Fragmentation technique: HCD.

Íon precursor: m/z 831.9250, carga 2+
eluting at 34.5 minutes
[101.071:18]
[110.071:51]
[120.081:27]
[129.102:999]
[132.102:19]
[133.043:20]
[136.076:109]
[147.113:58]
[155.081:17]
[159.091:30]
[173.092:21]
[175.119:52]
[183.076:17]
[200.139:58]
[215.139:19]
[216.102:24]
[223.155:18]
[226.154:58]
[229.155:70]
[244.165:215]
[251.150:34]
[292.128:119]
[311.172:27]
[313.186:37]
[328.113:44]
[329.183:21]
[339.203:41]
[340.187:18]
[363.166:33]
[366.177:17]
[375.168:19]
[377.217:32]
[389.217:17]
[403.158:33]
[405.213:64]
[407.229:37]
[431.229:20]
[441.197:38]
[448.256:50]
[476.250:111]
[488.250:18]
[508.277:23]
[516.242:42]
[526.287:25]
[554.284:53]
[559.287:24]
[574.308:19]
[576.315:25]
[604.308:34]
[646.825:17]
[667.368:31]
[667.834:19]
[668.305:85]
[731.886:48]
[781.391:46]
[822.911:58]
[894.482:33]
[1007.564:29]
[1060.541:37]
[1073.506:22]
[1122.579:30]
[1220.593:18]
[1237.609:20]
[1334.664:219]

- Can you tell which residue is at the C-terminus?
  K, lysine.

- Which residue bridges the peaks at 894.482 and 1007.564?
  The gap amounts to 113.082; the matching residue is leucine or isoleucine (L/I) at residue mass 113.084.

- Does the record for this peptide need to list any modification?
  Yes, list carbamidomethylation on C10.

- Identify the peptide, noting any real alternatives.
  EAKPDDLLIC[+57.0215]TYPK (confidence 99%)

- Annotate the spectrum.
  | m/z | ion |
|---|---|
| 129.102 | y1-H2O |
| 1334.664 | y11 |
| 244.165 | y2 |
| 136.076 | immonium Y |
| 668.305 | y5 |
| 147.113 | y1 |
| 226.154 | y2-H2O |
| 822.911 | precursor-H2O++ |
| 554.284 | internal-PDDLL |
| 731.886 | y12++ |
| 781.391 | y6 |
| 328.113 | internal-PDD |
| 441.197 | internal-PDDL |
| 407.229 | y3 |
| 894.482 | y7 |
| 667.368 | internal-PDDLLI |
| 1122.579 | y9 |
| 1007.564 | y8 |
| 311.172 | b3-H2O |
| 508.277 | y4 |
| 329.183 | b3 |
| 173.092 | a2 |
| 1237.609 | y10 |
| 133.043 | immonium C(cam) |
| 667.834 | y11++ |
| 375.168 | internal-IC[+57.0215]T |
| 1220.593 | y10-NH3 |
| 488.250 | internal-LIC[+57.0215]T |
| 389.217 | y3-H2O |
| 183.076 | b2-H2O |

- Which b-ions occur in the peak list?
  b3.

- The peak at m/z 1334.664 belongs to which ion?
  That peak, m/z 1334.664, is y11: the last 11 residues (PDDLLICTYPK), charge 1+.

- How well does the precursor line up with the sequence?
  The theoretical value, m/z 831.9240, yields a relative error of +1.2 ppm.